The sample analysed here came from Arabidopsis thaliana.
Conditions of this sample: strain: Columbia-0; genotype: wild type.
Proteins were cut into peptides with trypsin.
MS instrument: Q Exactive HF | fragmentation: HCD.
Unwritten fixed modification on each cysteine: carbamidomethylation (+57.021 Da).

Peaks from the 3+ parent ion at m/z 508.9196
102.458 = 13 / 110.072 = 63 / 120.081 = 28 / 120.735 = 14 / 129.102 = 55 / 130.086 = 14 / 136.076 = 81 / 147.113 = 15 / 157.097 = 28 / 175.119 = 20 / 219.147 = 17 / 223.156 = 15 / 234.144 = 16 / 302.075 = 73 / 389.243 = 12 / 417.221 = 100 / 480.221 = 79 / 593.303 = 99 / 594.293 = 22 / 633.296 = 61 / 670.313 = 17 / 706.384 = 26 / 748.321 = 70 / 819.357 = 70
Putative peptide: HINDLLADSEGNAR
Probability: 99%
Modifications: none | Calculated mass: 1523.7328 Da | Bonds covered: 7 of 13 | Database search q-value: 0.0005 | Measured neutral mass: 1523.737 Da
Peak annotations: {"y1": 175.119, "y4": 417.221, "y6": 633.296, "y7": 748.321, "y8": 819.357, "b4": 480.221, "b5": 593.303, "b6": 706.384, "a2": 223.156, "H immonium": 110.072}